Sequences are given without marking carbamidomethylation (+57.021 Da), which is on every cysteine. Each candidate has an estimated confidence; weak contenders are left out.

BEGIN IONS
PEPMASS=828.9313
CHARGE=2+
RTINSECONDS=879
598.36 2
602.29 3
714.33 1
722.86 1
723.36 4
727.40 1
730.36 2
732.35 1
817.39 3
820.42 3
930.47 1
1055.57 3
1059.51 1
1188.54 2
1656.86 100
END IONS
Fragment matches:
- y5, 602.29
- y7 +SQ, 817.39
- y8 +I, 930.47
- y9 +E, 1059.51
- y10 +E, 1188.54
- y12(2+) +QK, 722.86
- b5, 598.36
- b6 +E, 727.40
- b9 +ISQ, 1055.57
- y12-NH3(2+), 714.33
- precursor-NH3(2+), 820.42
- precursor, 1656.86
Suggested sequence: LVQKEEISQPSENR
Reliability: 90%
Mods: none
Matched intensity: 94%
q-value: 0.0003
Organism: Flavobacterium johnsoniae
Residues the ladder does not order: L1-V2, Q3-K4, S8-Q9, P10-R14

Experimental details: Sample: Flavobacterium johnsoniae. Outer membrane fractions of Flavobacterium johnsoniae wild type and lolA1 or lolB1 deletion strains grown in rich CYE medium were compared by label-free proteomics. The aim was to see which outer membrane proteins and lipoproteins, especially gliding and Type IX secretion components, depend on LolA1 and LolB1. Protease for the digest: trypsin. Instrument: timsTOF Pro.